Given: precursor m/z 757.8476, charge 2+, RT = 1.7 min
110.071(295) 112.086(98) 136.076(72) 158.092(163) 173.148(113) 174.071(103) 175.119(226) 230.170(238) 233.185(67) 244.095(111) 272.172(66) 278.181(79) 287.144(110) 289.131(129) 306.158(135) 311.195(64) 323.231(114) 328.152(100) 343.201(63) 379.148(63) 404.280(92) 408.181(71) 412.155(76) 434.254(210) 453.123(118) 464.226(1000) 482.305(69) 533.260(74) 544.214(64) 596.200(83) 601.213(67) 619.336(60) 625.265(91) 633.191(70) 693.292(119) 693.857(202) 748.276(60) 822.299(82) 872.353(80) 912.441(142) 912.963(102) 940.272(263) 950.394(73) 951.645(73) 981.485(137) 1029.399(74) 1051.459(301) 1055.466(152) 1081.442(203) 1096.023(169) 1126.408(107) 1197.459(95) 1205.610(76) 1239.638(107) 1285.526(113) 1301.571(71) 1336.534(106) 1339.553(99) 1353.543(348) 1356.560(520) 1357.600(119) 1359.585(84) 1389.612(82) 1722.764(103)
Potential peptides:
* (tmtpro)-EMQENDASMR [0.99]
PTMs: a TMTpro tag on the N-terminus
Explained intensity: 30%
Organism: Homo sapiens
Observed mass: 1513.681 Da
Ions assigned:
* 112.086 = immonium R-NH3
* 158.092 = y1-NH3
* 175.119 = y1
* 289.131 = y2-NH3
* 306.158 = y2
* 434.254 = b1
* 464.226 = y4
* 693.292 = y6
* 950.394 = y8
* 1051.459 = b6
* 1081.442 = y9

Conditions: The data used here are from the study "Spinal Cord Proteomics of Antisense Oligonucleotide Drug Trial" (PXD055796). Organism of origin: Homo sapiens. Conditions of this sample: run type: fraction series; material: spinal cord tissue; extract: high-pH reversed-phase peptide fraction; fraction: 25. Peptides were produced with trypsin as the protease. The instrument was Orbitrap Astral, and the fragmentation method was HCD.